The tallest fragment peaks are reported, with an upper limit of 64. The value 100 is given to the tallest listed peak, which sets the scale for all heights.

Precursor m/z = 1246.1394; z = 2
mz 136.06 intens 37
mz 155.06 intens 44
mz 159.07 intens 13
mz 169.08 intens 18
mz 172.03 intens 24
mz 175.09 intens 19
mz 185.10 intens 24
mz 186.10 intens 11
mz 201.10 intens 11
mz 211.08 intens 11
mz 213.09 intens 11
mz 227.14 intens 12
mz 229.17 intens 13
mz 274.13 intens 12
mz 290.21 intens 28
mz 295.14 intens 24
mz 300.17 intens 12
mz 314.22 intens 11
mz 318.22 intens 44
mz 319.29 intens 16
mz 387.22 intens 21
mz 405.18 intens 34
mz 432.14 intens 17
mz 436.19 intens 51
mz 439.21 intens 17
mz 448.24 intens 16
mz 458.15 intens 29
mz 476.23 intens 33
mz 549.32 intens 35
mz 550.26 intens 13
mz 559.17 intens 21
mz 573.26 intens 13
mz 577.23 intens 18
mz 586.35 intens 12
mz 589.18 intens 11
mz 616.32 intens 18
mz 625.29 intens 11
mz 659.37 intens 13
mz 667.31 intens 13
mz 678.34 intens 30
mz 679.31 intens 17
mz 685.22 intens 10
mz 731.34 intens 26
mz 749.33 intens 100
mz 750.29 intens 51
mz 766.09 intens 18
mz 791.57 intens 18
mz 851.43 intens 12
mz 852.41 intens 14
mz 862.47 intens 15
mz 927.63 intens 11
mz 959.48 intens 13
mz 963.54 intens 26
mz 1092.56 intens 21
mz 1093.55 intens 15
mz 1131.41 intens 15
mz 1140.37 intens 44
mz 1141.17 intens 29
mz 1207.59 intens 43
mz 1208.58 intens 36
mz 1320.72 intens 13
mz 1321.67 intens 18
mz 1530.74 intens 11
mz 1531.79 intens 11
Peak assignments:
m/z 175.09: y1
m/z 436.19: y4
m/z 549.32: y5
m/z 678.34: y6
m/z 791.57: y7
m/z 862.47: y8
m/z 963.54: y9
m/z 1092.56: y10
m/z 1207.59: y11
m/z 1320.72: y12
m/z 1530.74: y14
m/z 766.09: y14^2
m/z 852.41: y16^2
m/z 1140.37: y22^2
m/z 213.09: b2
m/z 185.10: a2
m/z 136.06: immonium Y
m/z 550.26: y5+i
m/z 679.31: y6+i
m/z 1093.55: y10+i
m/z 1208.58: y11+i
m/z 1531.79: y14+i
Match: LVPGYSATGDPLIDETALELGFGR (very high, 99%)
Modifications: none; Calculated mass: 2490.2642 Da; Mass error: +0.0 ppm; Explained intensity: 37%; Backbone bonds with an ion: 13 of 23; Protein: DUF3027 domain-containing protein (MSMEG_5691, A0R436); Position in protein: 137-160; Order not shown by the fragments: L1-V2, P3-T8, G9-D10, P11-L12, G21-G23

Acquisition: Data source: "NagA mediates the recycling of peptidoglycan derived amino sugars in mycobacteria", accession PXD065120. Source organism: Mycolicibacterium smegmatis. The sample: material: whole cells; medium: Middlebrook 7H9; time: mid-exponential phase (OD600 0.8); genotype: nagA deletion mutant. Peptides were generated by digestion with trypsin. The spectra were recorded on Orbitrap Fusion. The fragment scans are low resolution (about ±0.5 m/z).